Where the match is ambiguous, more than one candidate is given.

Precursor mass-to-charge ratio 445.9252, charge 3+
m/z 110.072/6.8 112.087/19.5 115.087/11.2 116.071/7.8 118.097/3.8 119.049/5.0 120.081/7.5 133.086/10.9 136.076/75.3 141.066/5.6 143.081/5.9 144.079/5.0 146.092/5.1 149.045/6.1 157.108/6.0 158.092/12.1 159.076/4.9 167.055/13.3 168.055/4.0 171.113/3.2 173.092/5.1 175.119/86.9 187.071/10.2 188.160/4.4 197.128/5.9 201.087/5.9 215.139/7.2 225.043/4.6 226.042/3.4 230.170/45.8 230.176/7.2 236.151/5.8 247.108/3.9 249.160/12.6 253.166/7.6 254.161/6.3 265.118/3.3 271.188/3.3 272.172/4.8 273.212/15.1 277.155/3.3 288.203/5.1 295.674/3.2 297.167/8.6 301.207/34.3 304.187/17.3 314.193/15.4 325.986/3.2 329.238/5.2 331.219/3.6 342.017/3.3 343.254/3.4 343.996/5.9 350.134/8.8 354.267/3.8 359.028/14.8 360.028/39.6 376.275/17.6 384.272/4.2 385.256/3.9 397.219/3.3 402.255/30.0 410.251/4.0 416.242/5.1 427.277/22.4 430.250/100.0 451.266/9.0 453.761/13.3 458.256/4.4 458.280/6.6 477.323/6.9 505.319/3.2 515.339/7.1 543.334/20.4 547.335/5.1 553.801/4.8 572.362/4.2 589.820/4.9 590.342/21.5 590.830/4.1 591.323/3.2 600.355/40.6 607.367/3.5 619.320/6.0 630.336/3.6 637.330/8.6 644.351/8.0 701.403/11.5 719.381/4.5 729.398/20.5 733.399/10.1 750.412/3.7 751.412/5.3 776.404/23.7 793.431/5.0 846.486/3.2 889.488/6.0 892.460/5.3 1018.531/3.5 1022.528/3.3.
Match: (+229.16)-AELGEYIRR [secure, 99%]
PTMs: a TMT 6/10/11-plex tag on the N-terminus
Chemical formula: C56[13C]4H99N16[15N]O17
Precursor mass error: +2.1 ppm
Protein match: Cytoplasmic dynein 1 heavy chain 1 (DYNC1H1, Q14204)
Location: 2512-2520
Fragment assignments:
* 430.250 = b2
* 175.119 = y1
* 136.076 = imm. Y
* 230.170 = whole tag
* 600.355 = b4
* 301.207 = b1
* 402.255 = a2
* 776.404 = y6-NH3
* 427.277 = y3-NH3
* 590.342 = y4-NH3
* 729.398 = b5
* 543.334 = b3
* 112.087 = imm. R-NH3
* 304.187 = y4^2+
* 314.193 = y2-NH3
* 273.212 = a1
* 453.761 = y7^2+
* 249.160 = internal YI-CO
* 158.092 = y1-NH3
* 701.403 = a5
* 187.071 = internal GE
* 350.134 = internal GEY
* 515.339 = a3
* 889.488 = y7-NH3
* 157.108 = y1-H2O
* 892.460 = b6
* 793.431 = y6
* 159.076 = internal GE-CO
* 719.381 = y5-NH3
* 572.362 = a4
* 331.219 = y2
* 607.367 = y4
* 1018.531 = y8-NH3
* 277.155 = internal YI
* 397.219 = y6^2+
* 295.674 = y4-NH3^2+
* 171.113 = internal LG

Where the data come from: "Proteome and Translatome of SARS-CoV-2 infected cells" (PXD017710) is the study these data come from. The biological source of the sample is Homo sapiens. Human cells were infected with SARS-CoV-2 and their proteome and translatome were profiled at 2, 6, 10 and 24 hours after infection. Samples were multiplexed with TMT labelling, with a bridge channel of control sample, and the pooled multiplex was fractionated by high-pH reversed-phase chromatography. The sample: run type: fraction series; material: cells; fraction: 3. Enzyme used for proteolysis: trypsin. Fragmentation by HCD; spectra measured on Q Exactive HF.